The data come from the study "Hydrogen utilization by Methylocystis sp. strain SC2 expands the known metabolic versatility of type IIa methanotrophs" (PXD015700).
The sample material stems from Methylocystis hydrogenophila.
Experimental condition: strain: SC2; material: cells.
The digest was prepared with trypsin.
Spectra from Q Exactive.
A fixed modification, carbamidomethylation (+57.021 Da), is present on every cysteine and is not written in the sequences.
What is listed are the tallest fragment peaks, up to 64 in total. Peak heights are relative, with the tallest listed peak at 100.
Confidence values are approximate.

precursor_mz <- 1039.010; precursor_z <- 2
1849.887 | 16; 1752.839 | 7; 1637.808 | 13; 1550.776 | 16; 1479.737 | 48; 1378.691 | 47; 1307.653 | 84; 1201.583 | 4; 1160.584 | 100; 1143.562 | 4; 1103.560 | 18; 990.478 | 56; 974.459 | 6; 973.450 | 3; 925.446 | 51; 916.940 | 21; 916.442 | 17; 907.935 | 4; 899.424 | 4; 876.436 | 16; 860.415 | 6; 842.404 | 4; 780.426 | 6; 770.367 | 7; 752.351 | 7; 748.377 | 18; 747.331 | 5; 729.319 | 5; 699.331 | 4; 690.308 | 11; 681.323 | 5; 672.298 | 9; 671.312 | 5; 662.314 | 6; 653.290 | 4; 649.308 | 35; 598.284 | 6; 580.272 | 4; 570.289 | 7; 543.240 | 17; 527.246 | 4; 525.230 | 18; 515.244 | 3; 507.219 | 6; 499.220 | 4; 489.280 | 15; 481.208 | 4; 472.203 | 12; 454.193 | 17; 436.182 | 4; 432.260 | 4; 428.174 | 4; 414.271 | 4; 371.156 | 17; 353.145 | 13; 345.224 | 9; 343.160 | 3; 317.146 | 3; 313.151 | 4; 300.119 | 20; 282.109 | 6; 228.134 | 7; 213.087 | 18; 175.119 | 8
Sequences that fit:
* AGVPDSATAFGINQVCGSGLR [0.99]
Calculated mass: 2076.0058 Da | Matched intensity: 83% | Bond coverage: 17 of 20 | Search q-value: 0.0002 | From protein: Beta-ketothiolase (EHO51_03030, A0A3G8M3U8) | Protein positions: 73-93 | Precursor neutral mass: 2076.005 Da | Residues the ladder does not order: A1-V3, G19-L20
Fragment annotation:
1849.887 | 16 y18; 1752.839 | 7 y17; 1637.808 | 13 y16; 1550.776 | 16 y15; 1479.737 | 48 y14; 1378.691 | 47 y13; 1307.653 | 84 y12; 1201.583 | 4 b13; 1160.584 | 100 y11; 1143.562 | 4 y11-NH3; 1103.560 | 18 y10; 990.478 | 56 y9; 974.459 | 6 b11; 973.450 | 3 y9-NH3; 925.446 | 51 y18(2+); 916.940 | 21 y18-NH3(2+); 916.442 | 17 y18-H2O(2+); 907.935 | 4 ?; 899.424 | 4 b10-H2O; 876.436 | 16 y8; 860.415 | 6 ?; 842.404 | 4 ?; 780.426 | 6 ?; 770.367 | 7 b9; 752.351 | 7 b9-H2O; 748.377 | 18 y7; 747.331 | 5 ?; 729.319 | 5 ?; 699.331 | 4 b8; 690.308 | 11 ?; 681.323 | 5 b8-H2O; 672.298 | 9 ?; 671.312 | 5 ?; 662.314 | 6 ?; 653.290 | 4 ?; 649.308 | 35 y6; 598.284 | 6 b7; 580.272 | 4 b7-H2O; 570.289 | 7 a7; 543.240 | 17 internal PDSATA; 527.246 | 4 b6; 525.230 | 18 ?; 515.244 | 3 ?; 507.219 | 6 ?; 499.220 | 4 ?; 489.280 | 15 y5; 481.208 | 4 ?; 472.203 | 12 internal PDSAT; 454.193 | 17 ?; 436.182 | 4 ?; 432.260 | 4 y4; 428.174 | 4 ?; 414.271 | 4 ?; 371.156 | 17 internal PDSA; 353.145 | 13 ?; 345.224 | 9 y3; 343.160 | 3 ?; 317.146 | 3 ?; 313.151 | 4 ?; 300.119 | 20 internal PDS; 282.109 | 6 internal PDS-H2O; 228.134 | 7 b3; 213.087 | 18 internal PD; 175.119 | 8 y1